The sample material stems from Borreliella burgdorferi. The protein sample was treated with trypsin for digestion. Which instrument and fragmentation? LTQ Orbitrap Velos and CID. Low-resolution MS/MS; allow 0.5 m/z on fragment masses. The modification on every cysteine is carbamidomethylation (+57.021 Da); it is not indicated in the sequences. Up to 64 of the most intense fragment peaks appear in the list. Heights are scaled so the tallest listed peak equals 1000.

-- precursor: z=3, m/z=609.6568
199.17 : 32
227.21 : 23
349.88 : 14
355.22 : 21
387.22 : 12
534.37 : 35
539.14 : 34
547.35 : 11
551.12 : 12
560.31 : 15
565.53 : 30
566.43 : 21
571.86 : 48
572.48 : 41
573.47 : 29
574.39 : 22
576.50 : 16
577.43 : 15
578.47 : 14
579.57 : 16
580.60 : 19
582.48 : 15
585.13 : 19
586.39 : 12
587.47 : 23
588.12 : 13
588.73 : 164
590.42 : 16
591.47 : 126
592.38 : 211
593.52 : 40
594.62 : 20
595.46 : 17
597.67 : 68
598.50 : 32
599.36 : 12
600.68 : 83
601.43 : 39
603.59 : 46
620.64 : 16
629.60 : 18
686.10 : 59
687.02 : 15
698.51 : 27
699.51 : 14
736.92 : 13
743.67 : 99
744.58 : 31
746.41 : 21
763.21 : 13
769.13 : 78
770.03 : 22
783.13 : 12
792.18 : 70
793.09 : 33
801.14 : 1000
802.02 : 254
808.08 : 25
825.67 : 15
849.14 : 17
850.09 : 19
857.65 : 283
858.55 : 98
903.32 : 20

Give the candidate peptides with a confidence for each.
ILDDIQKSTDM(+15.99)YIKK (very high)

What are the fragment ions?
a2: 199.17
b2: 227.21
y11(2+): 686.10
y12(2+): 743.67
y13(2+): 801.14
y14(2+): 857.65

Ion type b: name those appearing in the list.
b2.

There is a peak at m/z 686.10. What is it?
m/z 686.10, ion y11(2+), the last 11 residues (IQKSTDMYIKK), charge 2+.

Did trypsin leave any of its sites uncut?
2 left uncut: after K7 and K14.